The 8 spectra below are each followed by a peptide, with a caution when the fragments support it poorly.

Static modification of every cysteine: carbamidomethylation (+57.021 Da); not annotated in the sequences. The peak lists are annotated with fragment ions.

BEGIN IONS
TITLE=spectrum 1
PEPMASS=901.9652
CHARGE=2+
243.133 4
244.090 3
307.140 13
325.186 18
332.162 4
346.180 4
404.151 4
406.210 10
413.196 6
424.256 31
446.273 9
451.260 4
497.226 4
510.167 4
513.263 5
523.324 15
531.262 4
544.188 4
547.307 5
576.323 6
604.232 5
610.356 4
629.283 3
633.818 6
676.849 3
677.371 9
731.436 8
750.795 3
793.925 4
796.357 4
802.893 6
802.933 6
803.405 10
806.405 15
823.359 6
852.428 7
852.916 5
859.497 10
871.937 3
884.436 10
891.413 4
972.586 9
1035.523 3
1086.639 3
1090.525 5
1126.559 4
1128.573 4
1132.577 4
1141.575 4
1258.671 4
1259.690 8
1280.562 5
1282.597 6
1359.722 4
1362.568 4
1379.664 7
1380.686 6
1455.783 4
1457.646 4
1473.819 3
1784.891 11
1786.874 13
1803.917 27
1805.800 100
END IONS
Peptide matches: unidentified

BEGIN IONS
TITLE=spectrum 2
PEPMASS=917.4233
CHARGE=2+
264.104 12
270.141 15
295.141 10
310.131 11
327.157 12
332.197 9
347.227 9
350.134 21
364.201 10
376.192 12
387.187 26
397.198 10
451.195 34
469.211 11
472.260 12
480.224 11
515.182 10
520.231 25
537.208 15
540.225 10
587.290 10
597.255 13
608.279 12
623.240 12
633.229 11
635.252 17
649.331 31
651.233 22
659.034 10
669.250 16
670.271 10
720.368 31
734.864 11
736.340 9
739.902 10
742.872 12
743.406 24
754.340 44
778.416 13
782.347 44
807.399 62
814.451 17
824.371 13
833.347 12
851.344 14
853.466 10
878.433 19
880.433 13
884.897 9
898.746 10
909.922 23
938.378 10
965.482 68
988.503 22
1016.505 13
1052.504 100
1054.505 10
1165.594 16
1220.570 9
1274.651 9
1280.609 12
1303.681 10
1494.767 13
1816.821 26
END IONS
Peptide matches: no reliable match

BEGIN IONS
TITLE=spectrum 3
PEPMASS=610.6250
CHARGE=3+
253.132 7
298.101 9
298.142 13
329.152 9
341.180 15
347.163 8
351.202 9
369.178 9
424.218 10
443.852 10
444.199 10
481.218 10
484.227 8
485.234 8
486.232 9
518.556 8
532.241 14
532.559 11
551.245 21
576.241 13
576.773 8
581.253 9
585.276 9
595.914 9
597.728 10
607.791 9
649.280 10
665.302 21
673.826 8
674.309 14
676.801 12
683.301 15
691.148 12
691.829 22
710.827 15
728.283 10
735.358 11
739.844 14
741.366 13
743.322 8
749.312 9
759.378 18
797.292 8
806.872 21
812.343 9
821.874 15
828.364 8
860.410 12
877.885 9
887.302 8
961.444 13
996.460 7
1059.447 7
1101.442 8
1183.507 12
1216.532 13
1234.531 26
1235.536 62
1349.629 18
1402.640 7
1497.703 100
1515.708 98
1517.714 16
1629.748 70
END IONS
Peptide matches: unknown

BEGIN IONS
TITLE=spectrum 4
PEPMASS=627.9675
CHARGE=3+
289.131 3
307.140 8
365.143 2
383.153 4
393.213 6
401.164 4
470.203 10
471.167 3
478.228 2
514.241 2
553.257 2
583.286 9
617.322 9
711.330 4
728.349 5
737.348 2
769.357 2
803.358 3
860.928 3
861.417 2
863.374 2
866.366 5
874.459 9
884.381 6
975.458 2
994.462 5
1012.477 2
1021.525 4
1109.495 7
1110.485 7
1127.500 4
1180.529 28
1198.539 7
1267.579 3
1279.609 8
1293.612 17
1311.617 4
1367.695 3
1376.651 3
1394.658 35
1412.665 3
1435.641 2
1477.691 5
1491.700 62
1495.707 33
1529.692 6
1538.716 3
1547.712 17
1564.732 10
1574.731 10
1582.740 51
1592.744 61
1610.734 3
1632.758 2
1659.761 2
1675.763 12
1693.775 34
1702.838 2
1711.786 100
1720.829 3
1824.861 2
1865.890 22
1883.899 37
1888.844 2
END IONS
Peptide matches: no reliable match

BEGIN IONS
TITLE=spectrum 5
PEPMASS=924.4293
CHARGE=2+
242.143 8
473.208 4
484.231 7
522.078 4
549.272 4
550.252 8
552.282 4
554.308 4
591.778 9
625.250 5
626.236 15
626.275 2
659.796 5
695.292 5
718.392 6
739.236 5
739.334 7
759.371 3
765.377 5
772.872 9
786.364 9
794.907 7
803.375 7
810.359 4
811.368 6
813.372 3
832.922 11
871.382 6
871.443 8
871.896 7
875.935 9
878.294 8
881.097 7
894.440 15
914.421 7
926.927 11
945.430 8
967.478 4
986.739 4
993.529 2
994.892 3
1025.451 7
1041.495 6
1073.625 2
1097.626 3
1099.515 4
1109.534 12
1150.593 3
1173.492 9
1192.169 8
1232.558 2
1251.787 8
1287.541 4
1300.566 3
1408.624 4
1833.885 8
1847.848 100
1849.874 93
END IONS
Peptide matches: unknown

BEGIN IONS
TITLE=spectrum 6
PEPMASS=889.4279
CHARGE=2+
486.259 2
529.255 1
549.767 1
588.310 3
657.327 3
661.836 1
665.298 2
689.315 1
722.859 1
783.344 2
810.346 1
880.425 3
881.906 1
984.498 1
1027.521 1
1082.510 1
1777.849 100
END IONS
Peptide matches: no reliable match

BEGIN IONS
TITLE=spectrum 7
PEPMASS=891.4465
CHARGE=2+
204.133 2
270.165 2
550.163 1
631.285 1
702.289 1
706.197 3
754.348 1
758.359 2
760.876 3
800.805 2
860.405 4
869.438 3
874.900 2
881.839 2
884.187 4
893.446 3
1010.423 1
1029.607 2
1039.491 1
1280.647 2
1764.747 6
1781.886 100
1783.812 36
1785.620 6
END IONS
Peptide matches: no peptide assigned

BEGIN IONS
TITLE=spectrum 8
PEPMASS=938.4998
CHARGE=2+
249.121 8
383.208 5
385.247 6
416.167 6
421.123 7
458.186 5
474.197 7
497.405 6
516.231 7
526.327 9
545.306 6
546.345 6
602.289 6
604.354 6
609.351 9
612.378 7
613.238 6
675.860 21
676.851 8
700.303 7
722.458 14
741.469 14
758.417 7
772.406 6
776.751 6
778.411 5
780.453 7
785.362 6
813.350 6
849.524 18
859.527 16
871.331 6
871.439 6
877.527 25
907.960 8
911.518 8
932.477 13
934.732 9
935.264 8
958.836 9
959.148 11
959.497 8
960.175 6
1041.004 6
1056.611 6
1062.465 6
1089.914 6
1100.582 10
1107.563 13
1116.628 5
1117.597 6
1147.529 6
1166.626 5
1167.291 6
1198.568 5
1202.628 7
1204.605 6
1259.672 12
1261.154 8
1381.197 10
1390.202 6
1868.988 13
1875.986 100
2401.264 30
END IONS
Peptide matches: no reliable match

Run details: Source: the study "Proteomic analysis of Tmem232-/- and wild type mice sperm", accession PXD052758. The sample was taken from Mus musculus. The protease used was trypsin. Note that the instrument was timsTOF Pro. The peak lists were processed by MaxQuant, which moves fragments of known charge to their 1+ m/z.